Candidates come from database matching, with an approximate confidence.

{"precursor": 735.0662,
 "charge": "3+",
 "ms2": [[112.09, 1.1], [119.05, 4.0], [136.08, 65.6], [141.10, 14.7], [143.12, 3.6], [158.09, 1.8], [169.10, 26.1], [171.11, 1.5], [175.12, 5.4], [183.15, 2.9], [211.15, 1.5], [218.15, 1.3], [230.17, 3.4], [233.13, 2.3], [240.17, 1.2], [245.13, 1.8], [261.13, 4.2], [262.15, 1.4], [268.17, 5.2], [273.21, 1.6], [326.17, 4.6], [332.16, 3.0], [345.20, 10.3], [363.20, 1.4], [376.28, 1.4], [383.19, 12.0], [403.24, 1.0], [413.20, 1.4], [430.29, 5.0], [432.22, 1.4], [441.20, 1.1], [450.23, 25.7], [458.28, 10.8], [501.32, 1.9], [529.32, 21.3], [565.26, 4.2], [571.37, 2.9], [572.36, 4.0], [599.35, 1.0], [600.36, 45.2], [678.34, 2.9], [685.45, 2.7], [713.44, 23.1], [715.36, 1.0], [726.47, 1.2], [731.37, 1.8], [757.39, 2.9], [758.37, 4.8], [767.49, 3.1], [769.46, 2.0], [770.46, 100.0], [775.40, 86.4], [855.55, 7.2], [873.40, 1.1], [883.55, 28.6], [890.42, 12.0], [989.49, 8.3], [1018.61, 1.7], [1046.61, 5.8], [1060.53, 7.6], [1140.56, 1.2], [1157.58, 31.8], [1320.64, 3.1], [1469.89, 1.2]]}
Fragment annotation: {"175.12": "y1 +R", "262.15": "y2 +S", "363.20": "y3 +T", "450.23": "y4 +S", "565.26": "y5 +D", "678.34": "y6 +L", "775.40": "y7 +P", "890.42": "y8 +D", "989.49": "y9 +V", "1060.53": "y10 +A", "1157.58": "y11 +P", "1320.64": "y12 +Y", "345.20": "b1 +(tmt)-D", "458.28": "b2 +I", "529.32": "b3 +A", "600.36": "b4 +A", "713.44": "b5 +L", "770.46": "b6 +G", "883.55": "b7 +I", "1046.61": "b8 +Y", "158.09": "y1-NH3", "245.13": "y2-NH3", "432.22": "y4-H2O", "757.39": "y7-H2O", "758.37": "y7-NH3", "873.40": "y8-NH3", "1140.56": "y11-NH3", "430.29": "a2", "501.32": "a3", "572.36": "a4", "685.45": "a5", "855.55": "a7", "1018.61": "a8", "141.10": "internal PA-CO", "143.12": "internal LG-CO", "169.10": "internal PA", "171.11": "internal LG", "183.15": "internal PL-CO", "211.15": "internal PL", "233.13": "internal YP-CO", "261.13": "internal YP", "268.17": "internal PAV", "326.17": "internal DPL", "332.16": "internal YPA", "383.19": "internal PAVD", "413.20": "internal PLDS", "441.20": "internal DPLD", "112.09": "immonium R-NH3", "136.08": "immonium Y", "230.17": "cleaved tag"}
Sequence: (tmt)-DIAALGIYPAVDPLDSTSR
Reliability: 99%
Modified residues: a TMT 6/10/11-plex tag on the N-terminus; Calculated mass: 2202.1735 Da; Protein: ATP synthase subunit beta (atpD, Q0K5M7); Taxon: Cupriavidus necator; Neutral mass: 2202.177 Da

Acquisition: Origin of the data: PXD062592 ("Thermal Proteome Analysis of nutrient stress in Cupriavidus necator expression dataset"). This sample is of Cupriavidus necator H16 origin. Sample conditions: strain: H16; material: cells. Proteolysis was carried out with trypsin. Note that the instrument was Q Exactive. These are deconvoluted peaks, so an ion of higher charge, the precursor included, can appear at its 1+ m/z.